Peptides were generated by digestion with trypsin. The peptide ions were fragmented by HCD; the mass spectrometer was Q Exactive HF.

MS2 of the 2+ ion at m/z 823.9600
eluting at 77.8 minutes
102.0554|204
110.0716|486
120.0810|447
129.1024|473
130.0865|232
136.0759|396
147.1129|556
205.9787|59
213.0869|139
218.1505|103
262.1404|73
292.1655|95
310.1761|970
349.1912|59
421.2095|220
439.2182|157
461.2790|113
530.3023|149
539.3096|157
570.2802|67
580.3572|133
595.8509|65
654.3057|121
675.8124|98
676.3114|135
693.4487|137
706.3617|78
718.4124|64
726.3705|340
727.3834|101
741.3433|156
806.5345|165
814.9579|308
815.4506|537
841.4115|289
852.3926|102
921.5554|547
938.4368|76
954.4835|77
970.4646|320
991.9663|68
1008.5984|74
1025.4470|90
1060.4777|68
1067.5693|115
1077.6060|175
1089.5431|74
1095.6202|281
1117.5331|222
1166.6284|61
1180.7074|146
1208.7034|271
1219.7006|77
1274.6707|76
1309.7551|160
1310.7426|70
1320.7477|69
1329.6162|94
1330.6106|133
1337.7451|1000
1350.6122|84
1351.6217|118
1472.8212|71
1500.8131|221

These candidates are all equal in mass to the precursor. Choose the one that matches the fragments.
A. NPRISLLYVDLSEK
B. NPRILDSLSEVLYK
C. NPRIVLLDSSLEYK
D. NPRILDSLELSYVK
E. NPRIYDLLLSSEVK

Choose C, NPRIVLLDSSLEYK.

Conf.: 99%
Fragment ions: imm. E = 102.06, y1-H2O = 129.10, y1-NH3 = 130.09, imm. Y = 136.08, y1 = 147.11, y2-H2O = 292.17, y2 = 310.18, y3-H2O = 421.21, y3 = 439.22, b8++ = 461.28, b10-H2O++ = 539.31, b5 = 580.36, b11-H2O++ = 595.85, b6 = 693.45, y12++ = 718.41, y6 = 726.37, b7 = 806.53, prec-H2O++ = 814.96, prec-NH3++ = 815.45, b8 = 921.56, y8 = 954.48, b9 = 1008.60, y9 = 1067.57, b10-H2O = 1077.61, b10 = 1095.62, y10 = 1166.63, a11 = 1180.71, b11 = 1208.70, a12 = 1309.76, b12 = 1337.75, a13 = 1472.82, b13 = 1500.81